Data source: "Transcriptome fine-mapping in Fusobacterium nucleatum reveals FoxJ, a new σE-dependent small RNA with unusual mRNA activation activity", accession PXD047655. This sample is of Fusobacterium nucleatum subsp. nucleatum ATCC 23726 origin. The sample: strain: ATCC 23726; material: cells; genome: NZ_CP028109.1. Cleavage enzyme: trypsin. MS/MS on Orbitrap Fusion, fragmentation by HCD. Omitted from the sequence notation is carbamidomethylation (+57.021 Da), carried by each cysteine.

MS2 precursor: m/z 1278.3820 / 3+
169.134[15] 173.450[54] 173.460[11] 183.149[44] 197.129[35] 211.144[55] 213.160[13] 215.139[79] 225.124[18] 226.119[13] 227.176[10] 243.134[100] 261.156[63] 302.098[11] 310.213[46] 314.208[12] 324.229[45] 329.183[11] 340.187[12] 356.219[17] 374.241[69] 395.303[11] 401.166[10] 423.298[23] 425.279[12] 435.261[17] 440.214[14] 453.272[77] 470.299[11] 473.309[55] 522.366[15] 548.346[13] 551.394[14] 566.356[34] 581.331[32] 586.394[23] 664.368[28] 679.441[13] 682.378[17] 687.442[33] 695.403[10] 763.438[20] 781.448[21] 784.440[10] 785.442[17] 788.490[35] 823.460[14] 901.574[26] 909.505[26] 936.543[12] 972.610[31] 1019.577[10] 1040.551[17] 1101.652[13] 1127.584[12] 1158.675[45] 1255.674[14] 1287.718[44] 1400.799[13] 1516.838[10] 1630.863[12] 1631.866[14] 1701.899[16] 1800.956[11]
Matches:
* ELLPLLEQTVQMSKPVLIVADDIEGEALTTLVINK [99%]
Mods: none
Molecular formula: C172H294N40O55S
Precursor error: +2.2 ppm
Bonds covered: 21 of 34
Taxon: Fusobacterium nucleatum
Observed mass: 3832.124 Da
Order not fixed by the main ion series: E1-L2, E7-Q8, T9-I18, N34-K35
Peak identities:
m/z 169.134: internal-PV-CO
m/z 183.149: internal-LP-CO
m/z 197.129: internal-PV
m/z 211.144: internal-LP
m/z 213.160: internal-VL
m/z 215.139: a2
m/z 225.124: b2-H2O
m/z 227.176: internal-LL
m/z 243.134: b2
m/z 261.156: y2
m/z 302.098: internal-ADD
m/z 310.213: internal-PVL
m/z 314.208: internal-TLV
m/z 324.229: internal-LLP
m/z 329.183: internal-QTV
m/z 356.219: b3
m/z 374.241: y3
m/z 401.166: internal-VADD
m/z 423.298: internal-PVLI
m/z 425.279: a4
m/z 435.261: b4-H2O
m/z 453.272: b4
m/z 473.309: y4
m/z 522.366: internal-PVLIV
m/z 548.346: b5-H2O
m/z 566.356: b5
m/z 581.331: internal-PLLEQ
m/z 586.394: y5
m/z 679.441: b6
m/z 682.378: internal-PLLEQT
m/z 687.442: y6
m/z 788.490: y7
m/z 901.574: y8
m/z 936.543: b8
m/z 972.610: y9
m/z 1019.577: b9-H2O
m/z 1101.652: y10
m/z 1158.675: y11
m/z 1287.718: y12
m/z 1400.799: y13
m/z 1630.863: y15
m/z 1631.866: y15 M+1
m/z 1701.899: y16
m/z 1800.956: y17